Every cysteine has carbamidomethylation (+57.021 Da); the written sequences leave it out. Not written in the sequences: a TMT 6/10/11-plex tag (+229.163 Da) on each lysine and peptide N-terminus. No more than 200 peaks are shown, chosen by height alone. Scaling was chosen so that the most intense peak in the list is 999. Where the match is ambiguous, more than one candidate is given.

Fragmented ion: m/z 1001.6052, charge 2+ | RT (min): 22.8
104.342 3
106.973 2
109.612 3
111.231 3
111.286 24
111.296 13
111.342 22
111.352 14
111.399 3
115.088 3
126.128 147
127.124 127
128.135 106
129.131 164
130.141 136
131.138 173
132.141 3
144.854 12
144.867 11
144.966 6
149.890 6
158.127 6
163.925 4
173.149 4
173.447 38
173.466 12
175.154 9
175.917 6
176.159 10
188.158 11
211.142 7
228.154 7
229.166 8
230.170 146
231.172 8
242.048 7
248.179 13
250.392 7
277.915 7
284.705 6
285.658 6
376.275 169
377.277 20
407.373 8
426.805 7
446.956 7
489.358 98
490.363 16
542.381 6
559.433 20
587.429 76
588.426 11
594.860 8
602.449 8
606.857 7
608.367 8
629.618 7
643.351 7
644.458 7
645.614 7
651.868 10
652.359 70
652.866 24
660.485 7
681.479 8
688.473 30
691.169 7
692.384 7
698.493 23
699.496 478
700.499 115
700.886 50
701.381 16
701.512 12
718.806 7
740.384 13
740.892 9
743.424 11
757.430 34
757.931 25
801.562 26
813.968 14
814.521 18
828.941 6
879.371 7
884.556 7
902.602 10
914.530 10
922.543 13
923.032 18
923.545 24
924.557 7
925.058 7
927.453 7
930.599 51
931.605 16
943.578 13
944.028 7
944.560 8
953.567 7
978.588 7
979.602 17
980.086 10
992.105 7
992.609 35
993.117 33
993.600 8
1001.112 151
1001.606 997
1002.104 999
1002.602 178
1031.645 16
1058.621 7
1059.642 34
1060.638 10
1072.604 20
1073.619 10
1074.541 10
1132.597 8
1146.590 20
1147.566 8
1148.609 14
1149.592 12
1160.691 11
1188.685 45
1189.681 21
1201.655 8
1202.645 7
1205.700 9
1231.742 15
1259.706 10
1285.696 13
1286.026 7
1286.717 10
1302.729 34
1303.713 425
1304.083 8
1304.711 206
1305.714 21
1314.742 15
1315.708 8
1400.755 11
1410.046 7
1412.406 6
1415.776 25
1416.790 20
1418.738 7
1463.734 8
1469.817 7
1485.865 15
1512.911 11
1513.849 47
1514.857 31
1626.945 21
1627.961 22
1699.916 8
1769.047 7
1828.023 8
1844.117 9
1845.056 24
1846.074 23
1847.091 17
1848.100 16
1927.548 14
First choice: KTLEEEDPIIK - near certain, 99%
PTMs: only the fixed ones; Elemental formula: C82[13C]12H159N16[15N]3O27; Calculated mass: 2001.1966 Da; Precursor mass error: -0.4 ppm; Explained intensity: 82%; Bonds covered: 10 of 10; Order not fixed by the main ion series: none
Fragment ions: reporter ion (126.128), reporter ion (127.124), reporter ion (128.135), reporter ion (129.131), reporter ion (130.141), reporter ion (131.138), reporter ion isotope (132.141), internal PI (211.142), cleaved tag (230.170), cleaved tag isotope (231.172), y(1) (376.275), y(1) isotope (377.277), y(2) (489.358), y(2) isotope (490.363), a(1) (559.433), b(1) (587.429), y(3) (602.449), b(7)-H2O^2+ (643.351), b(7)^2+ (652.359), b(7)^2+ isotope (652.866), a(2) (660.485), b(2) (688.473), y(4) (699.496), y(4) isotope (700.499), b(8)^2+ (700.886), b(9)^2+ (757.430), b(9)^2+ isotope (757.931), b(3) (801.562), b(10)^2+ (813.968), y(5) (814.521), a(4) (902.602), b(4) (930.599), b(4) isotope (931.605), prec-H2O^2+ (992.609), prec-H2O^2+ isotope (993.117), prec^2+ (1001.606), prec^2+ isotope (1002.104), prec^2+ 2nd isotope (1002.602), a(5) (1031.645), b(5) (1059.642), b(5) isotope (1060.638), y(7) (1072.604), a(6) (1160.691), b(6) (1188.685), b(6) isotope (1189.681), y(8) (1201.655), b(7)-H2O (1285.696), b(7) (1303.713), b(7) isotope (1304.711), b(7) 2nd isotope (1305.714), y(9) (1314.742), b(8) (1400.755), y(10) (1415.776), y(10) isotope (1416.790), b(9) (1513.849), b(9) isotope (1514.857), b(10) (1626.945), b(10) isotope (1627.961)

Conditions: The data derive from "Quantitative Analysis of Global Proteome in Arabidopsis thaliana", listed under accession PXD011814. Taxon: Arabidopsis thaliana. Sample conditions: material: seedling. The proteins underwent trypsin digestion. Fragmentation: HCD; instrument: Q Exactive.